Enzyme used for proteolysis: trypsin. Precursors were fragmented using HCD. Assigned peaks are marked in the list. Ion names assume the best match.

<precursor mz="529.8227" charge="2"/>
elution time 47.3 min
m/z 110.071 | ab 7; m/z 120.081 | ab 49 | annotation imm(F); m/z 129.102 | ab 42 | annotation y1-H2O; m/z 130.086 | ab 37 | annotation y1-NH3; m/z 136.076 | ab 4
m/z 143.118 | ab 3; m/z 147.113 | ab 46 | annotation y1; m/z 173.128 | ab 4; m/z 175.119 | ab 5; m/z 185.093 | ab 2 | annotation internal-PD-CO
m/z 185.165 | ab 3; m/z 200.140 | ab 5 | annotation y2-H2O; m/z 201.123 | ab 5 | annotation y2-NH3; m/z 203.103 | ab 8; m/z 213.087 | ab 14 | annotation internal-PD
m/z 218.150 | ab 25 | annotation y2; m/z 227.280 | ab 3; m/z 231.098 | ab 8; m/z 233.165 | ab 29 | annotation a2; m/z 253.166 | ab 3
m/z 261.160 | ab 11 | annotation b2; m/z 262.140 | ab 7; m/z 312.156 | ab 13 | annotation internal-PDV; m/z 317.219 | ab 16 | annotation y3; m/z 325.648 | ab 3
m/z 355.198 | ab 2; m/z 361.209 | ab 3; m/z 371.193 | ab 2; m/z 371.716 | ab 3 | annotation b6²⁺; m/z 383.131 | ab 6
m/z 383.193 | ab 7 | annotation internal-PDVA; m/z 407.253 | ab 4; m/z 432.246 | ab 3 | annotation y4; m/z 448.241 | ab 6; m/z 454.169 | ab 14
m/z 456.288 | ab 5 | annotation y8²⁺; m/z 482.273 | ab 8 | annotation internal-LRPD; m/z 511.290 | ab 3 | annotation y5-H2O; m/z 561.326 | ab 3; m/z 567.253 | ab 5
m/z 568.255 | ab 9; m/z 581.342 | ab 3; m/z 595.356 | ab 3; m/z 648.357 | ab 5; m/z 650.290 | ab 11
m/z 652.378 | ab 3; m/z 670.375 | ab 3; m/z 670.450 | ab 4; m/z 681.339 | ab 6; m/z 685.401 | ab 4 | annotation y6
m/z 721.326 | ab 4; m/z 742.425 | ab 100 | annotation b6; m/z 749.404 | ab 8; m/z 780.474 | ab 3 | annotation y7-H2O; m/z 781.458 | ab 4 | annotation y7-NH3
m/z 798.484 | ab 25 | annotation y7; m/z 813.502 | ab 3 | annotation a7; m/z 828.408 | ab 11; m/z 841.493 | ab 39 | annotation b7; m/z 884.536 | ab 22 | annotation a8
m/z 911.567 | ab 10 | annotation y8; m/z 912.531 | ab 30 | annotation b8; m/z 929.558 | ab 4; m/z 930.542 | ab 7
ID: FLLRPDVAK (0.99)
Mods: none | Precursor mass error: +2.3 ppm | Matched intensity: 76% | Cleavages seen: 7 of 8 | Termini: one end was not made by the enzyme | Stretches of unproven order: R4-P5